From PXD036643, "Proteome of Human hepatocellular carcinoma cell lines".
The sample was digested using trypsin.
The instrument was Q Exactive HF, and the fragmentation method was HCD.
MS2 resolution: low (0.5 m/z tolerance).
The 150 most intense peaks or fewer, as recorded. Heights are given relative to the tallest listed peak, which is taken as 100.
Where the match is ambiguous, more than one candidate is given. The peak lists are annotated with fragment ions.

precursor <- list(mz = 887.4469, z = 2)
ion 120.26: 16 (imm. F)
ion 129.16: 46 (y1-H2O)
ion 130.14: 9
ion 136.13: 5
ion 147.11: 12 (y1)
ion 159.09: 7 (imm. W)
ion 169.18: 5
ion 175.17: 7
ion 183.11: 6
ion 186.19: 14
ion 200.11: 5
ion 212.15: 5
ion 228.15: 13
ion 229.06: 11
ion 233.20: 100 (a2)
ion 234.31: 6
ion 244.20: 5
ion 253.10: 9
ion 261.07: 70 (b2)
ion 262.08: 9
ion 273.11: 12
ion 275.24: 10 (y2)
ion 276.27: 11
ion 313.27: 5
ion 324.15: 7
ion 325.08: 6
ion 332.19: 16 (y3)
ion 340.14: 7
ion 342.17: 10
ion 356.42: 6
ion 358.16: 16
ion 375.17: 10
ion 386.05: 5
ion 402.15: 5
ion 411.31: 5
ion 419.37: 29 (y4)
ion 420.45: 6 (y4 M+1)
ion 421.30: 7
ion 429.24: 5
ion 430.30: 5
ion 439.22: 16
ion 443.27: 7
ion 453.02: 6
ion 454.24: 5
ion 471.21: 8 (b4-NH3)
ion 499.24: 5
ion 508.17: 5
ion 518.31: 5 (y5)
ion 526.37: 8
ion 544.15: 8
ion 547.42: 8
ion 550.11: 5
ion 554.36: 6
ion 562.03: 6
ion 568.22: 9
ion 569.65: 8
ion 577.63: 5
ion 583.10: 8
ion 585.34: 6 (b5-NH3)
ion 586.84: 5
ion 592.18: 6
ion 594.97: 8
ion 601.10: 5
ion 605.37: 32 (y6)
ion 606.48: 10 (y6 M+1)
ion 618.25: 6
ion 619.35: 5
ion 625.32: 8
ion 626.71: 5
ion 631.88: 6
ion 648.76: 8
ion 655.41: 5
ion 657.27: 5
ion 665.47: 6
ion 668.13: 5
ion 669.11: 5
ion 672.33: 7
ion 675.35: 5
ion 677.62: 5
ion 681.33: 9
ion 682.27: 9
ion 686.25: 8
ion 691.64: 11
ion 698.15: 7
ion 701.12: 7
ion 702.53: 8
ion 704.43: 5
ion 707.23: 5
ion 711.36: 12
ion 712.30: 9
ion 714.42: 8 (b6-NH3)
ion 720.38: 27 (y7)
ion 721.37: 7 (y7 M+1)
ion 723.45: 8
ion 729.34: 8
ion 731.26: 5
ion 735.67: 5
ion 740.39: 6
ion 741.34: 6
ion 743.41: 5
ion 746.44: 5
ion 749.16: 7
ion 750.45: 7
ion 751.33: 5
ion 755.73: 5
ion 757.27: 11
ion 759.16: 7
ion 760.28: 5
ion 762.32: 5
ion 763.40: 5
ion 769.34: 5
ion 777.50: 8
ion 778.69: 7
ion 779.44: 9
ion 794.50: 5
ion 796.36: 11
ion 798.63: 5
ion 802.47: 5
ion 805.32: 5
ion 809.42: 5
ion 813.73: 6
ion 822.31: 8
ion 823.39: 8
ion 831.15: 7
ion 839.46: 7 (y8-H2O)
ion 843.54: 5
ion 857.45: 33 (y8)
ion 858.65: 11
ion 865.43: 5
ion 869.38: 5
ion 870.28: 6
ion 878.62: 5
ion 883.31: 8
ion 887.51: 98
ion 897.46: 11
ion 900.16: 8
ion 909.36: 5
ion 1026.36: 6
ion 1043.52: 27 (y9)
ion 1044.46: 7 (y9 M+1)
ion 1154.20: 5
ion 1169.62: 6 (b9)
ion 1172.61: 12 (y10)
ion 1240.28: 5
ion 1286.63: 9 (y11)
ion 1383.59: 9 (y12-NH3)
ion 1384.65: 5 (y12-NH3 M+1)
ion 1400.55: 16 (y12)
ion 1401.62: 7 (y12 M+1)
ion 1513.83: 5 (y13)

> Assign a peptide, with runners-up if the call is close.
IFINNEWHDSVSGKK
Assignment confidence: very strong